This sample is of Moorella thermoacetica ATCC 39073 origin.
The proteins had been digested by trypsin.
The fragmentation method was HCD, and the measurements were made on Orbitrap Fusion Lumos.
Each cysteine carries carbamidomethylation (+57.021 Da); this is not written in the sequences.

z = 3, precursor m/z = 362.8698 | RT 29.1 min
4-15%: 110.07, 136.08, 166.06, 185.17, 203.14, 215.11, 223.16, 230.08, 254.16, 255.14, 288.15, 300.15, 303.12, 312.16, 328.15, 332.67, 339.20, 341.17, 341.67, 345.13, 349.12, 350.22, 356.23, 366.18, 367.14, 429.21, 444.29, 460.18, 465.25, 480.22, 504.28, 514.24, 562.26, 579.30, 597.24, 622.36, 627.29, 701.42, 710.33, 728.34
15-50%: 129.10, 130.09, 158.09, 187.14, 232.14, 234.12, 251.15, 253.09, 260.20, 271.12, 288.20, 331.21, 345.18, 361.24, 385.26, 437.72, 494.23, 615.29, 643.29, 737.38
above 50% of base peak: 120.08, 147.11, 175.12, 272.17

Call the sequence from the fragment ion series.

The precursor ion (m/z 362.8698, charge 3+) has a neutral mass of 1085.588 Da.

Reading the y ions from the C-terminus, with water plus a proton (19.018) as the start:
y1 147.11: +128.09 = K
y2 260.20: +113.09 = L/I
y3 361.24: +101.04 = T
y5 622.36: +261.12 = a mass that would fit F + N
y6 737.38: +115.02 = D
Delta mass, final y ion to intact peptide (MH+): 349.21 = a gap, left open

The b series is read from the N-terminus and starts from a proton (1.007):
b 350.22: +349.21 = a gap, left open
b 465.25: +115.03 = D
b 579.30: +114.05 = N

From b 579.30, y 361.24 and the neutral mass: 147.06 = F

Combined: {349.21}DNFTLK. These steps give only the mass of each gap. Mass does not tell L from I, so L stands for either.

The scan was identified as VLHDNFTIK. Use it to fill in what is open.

The gap of 349.21 is VLH, calculated 349.211.
Peptide mass: 1085.587 Da (calculated).

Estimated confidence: confident, 99%
Ion assignments: 110.07 [imm(H)], 120.08 [imm(F)], 129.10 [y(1)-H2O], 130.09 [y(1)-NH3], 147.11 [y(1)], 185.17 [a(2)], 260.20 [y(2)], 350.22 [b(3)], 361.24 [y(3)], 366.18 [internal LHD], 367.14 [internal HDN], 429.21 [y(7)-NH3++], 437.72 [y(7)++], 465.25 [b(4)], 480.22 [internal LHDN], 562.26 [b(5)-NH3], 579.30 [b(5)], 622.36 [y(5)], 737.38 [y(6)]